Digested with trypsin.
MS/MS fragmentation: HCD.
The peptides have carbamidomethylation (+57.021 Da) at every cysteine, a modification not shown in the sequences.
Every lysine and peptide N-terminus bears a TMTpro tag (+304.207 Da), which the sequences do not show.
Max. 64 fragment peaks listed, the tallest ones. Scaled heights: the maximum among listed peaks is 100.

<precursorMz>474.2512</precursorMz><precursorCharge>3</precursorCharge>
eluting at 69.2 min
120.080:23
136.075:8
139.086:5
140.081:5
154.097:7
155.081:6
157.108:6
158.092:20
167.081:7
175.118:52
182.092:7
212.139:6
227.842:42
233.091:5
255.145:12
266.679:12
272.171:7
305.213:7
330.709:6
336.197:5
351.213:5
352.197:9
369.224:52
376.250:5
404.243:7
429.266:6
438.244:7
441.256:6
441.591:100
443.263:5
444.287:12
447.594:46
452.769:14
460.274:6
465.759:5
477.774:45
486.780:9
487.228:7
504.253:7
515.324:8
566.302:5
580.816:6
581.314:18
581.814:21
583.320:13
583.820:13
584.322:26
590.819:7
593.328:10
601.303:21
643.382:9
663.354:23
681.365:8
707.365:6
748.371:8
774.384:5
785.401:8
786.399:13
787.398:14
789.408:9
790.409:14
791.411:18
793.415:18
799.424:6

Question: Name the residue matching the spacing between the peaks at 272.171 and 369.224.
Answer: Subtraction gives 97.053, which matches the residue mass of proline (P) (97.053).

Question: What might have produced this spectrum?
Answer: ARQPQS(+79.97)PPR (prob. 0.99)

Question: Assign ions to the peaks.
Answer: 175.118 [y1]; 272.171 [y2]; 369.224 [y3]; 376.250 [b1]; 266.679 [b2²⁺]; 330.709 [b3²⁺]; 443.263 [b5²⁺]; 157.108 [y1-H2O]; 158.092 [y1-NH3]; 255.145 [y2-NH3]; 351.213 [y3-H2O]; 352.197 [y3-NH3]; 438.244 [y4-H3PO4]; 566.302 [y5-H3PO4]; 663.354 [y6-H3PO4]; 791.411 [y7-H3PO4]; 515.324 [b2-NH3]; 643.382 [b3-NH3]; 477.774 [b6-H3PO4²⁺]; 441.591 [p-H3PO4³⁺]; 305.213 [cleaved tag]

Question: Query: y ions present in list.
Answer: y1, y2 and y3.